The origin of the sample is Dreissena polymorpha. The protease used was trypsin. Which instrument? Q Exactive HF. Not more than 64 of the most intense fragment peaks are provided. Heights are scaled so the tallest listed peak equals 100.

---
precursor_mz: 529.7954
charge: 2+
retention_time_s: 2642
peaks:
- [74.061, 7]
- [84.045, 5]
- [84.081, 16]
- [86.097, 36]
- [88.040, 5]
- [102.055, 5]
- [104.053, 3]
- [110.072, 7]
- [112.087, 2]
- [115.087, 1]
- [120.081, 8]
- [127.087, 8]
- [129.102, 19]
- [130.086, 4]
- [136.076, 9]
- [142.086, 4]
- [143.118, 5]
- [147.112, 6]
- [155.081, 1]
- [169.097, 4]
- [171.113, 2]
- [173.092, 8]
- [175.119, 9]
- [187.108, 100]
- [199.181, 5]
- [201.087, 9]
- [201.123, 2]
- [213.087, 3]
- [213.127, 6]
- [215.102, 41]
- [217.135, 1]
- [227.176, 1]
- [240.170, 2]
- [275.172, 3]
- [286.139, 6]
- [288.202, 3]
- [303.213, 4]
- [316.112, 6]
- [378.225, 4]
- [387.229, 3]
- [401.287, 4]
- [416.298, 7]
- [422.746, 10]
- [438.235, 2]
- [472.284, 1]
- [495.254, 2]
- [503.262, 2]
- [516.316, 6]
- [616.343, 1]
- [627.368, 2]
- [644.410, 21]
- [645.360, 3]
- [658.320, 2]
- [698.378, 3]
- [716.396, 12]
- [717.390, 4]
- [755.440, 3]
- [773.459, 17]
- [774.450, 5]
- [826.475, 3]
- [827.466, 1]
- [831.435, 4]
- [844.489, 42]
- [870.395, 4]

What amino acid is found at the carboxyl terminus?
K, that is, lysine.

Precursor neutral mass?
Neutral mass: 1057.576 Da; formula: (m/z − 1.00728) × 2.

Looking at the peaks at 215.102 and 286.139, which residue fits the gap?
The gap is 71.037, which matches alanine (A), residue mass 71.037.

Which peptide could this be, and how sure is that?
DVAEDILRK [high]

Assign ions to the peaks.
187.108  a(2)
844.489  y(7)
215.102  b(2)
86.097  imm. L/I
644.410  y(5)
129.102  y(1)-18
773.459  y(6)
84.081  imm. K-17
422.746  y(7)^2
201.087  int AE
173.092  int AE-28
416.298  y(3)
286.139  b(3)
147.112  y(1)
316.112  int AED
84.045  imm. E-18
143.118  int VA-28
199.181  int IL-28
102.055  imm. E
88.040  a(1)
378.225  y(6)-18^2
303.213  y(2)
130.086  y(1)-17
755.440  y(6)-18
826.475  y(7)-18
387.229  y(6)^2
171.113  int VA
112.087  imm. R-17
827.466  y(7)-17
227.176  int IL
472.284  y(8)^2
Further peaks fit a co-eluting peptide: C[Carbamidomethyl]KLTITPDYGYGAK [z=3] - y(3) 275.172, y(4) 438.235, y(5) 495.254, b(4) 503.262, y(6) 658.320, y(8) 870.395